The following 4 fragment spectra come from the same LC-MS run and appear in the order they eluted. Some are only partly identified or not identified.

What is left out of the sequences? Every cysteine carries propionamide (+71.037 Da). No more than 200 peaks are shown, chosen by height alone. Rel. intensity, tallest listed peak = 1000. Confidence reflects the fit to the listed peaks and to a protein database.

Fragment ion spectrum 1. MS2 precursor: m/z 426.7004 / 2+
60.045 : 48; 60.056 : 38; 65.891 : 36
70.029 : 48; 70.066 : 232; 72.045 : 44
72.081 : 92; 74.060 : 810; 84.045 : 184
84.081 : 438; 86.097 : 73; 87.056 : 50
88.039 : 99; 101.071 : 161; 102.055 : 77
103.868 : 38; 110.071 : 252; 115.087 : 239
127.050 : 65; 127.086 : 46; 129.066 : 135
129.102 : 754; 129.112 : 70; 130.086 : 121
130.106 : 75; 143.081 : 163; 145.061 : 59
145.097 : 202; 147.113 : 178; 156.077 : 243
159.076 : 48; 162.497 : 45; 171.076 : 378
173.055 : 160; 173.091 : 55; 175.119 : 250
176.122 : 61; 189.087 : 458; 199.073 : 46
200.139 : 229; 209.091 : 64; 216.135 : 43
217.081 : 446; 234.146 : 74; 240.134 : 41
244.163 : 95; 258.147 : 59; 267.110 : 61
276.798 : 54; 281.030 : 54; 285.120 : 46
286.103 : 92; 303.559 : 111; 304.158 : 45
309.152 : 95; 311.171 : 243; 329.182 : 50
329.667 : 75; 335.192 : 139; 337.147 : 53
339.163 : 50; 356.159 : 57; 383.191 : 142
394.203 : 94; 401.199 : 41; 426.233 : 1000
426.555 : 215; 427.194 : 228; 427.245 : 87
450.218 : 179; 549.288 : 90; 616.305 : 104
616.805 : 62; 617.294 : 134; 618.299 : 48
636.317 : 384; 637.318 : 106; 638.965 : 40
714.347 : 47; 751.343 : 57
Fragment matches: 60.045 immonium S, 72.081 immonium V, 74.060 a1, 84.081 immonium K-NH3, 88.039 immonium D, 129.102 y1-H2O, 130.086 y1-NH3, 130.106 y1-H2O+i, 147.113 y1, 189.087 a2, 199.073 b2-H2O, 216.135 y2-H2O, 217.081 b2, 234.146 y2, 286.103 b3-H2O, 335.192 y3, 450.218 y4, 549.288 y5, 636.317 y6, 637.318 y6+i, 751.343 y7
Putative IDs:
1) TDSVDTSK: high
PTMs: none

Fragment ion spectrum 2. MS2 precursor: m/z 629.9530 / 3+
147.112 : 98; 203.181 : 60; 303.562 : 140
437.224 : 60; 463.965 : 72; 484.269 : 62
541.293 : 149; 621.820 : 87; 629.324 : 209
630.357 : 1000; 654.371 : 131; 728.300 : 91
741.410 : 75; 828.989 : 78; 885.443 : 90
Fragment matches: 147.112 y1, 484.269 internal RPMV, 541.293 b5, 654.371 b6, 728.300 y6, 741.410 b7
Putative IDs:
1) GRPMVISSGM[Oxidation]QSM[Oxidation]DTMK: low
2) GRPMVISSGM[Oxidation]QSMDTM[Oxidation]K: low
The site of the modification is ambiguous.

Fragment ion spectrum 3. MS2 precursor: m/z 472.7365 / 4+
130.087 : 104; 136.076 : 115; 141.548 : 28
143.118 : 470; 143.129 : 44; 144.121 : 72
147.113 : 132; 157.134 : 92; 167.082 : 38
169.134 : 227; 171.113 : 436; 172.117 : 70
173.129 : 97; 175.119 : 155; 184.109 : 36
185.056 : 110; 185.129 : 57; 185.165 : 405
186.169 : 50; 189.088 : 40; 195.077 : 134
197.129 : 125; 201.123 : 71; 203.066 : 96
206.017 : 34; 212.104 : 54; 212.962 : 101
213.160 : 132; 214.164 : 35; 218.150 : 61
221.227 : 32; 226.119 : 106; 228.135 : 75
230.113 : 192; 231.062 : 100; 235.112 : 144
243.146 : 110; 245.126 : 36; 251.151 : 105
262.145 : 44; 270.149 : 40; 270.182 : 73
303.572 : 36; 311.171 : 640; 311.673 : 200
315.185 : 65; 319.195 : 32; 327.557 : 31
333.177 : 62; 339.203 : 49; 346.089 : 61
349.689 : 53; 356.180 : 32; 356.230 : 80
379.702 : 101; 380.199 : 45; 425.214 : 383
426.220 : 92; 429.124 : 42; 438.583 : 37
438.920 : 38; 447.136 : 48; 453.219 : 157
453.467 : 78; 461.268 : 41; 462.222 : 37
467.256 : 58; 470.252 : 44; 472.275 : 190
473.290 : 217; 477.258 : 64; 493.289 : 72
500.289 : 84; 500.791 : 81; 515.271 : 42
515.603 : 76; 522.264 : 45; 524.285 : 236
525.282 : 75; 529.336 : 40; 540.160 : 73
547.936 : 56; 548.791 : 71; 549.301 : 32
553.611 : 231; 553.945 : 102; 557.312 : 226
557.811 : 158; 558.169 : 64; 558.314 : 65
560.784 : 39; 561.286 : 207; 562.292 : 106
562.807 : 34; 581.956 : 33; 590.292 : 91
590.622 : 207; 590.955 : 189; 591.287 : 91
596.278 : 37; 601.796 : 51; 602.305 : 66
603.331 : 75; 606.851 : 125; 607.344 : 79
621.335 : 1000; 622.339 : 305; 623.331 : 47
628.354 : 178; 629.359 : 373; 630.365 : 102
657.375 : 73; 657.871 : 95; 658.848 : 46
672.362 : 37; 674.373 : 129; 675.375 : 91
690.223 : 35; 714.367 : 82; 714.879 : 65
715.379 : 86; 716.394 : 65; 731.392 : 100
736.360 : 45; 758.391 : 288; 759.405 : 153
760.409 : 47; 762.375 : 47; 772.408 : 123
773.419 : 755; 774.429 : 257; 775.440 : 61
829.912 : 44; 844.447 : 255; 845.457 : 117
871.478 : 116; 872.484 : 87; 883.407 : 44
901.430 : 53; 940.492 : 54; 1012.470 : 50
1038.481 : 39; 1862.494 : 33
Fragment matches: 136.076 immonium Y, 175.119 y1, 212.104 b2-H2O, 230.113 b2, 245.126 y2-NH3, 311.171 y5²⁺, 311.673 y5²⁺+i, 346.089 internal DDD, 356.230 internal NKL, 379.702 y6²⁺, 425.214 y3, 426.220 y3+i, 438.583 y11³⁺, 438.920 y11³⁺+i, 447.136 internal DDDT, 493.289 internal NKLH, 500.289 y8²⁺, 500.791 y8²⁺+i, 515.271 y13³⁺, 515.603 y13³⁺+i, 524.285 y4, 548.791 y9-NH3²⁺, 553.611 y14³⁺, 553.945 y14³⁺+i, 557.312 y9²⁺, 557.811 y9²⁺+i, 558.169 b5-NH3, 558.314 y9²⁺+2i, 603.331 y5-H2O, 606.851 y10²⁺, 621.335 y5, 622.339 y5+i, 657.375 y11²⁺, 714.879 y12²⁺, 715.379 y12²⁺+i, 758.391 y6, 772.408 y13²⁺, 829.912 y14²⁺, 871.478 y7, 872.484 y7+i
Putative IDs:
1) TQDDDTVNKLHPVYSR: high
PTMs: none

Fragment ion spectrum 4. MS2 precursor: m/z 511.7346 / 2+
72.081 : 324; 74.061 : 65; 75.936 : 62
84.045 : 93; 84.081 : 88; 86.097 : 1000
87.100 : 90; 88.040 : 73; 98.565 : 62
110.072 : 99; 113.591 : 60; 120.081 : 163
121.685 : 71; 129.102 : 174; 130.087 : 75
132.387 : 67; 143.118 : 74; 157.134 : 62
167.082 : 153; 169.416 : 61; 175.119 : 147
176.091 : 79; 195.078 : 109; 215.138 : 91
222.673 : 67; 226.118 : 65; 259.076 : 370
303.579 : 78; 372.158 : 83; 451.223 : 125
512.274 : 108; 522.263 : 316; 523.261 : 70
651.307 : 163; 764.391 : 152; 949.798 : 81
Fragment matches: 84.045 a1, 86.097 immonium L/I, 87.100 immonium L/I+i, 120.081 immonium F, 175.119 y1, 195.078 b2-CH4SO, 259.076 b2, 372.158 b3, 451.223 y3, 522.263 y4, 523.261 y4+i, 651.307 y5, 764.391 y6
Putative IDs:
1) [Gln->pyro-Glu]-QM[Oxidation]LEAFER: high
PTMs: cyclisation to pyroglutamate on the N-terminus and oxidation on M2

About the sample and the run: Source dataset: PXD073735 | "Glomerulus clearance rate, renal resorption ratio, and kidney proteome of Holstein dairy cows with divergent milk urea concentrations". Organism of origin: Bos taurus. The sample: strain: German Holstein; material: kidney cortex and medulla; medium: total mixed ration, 15% crude protein. Protein digestion was performed with trypsin. The peptides were measured on Q Exactive HF.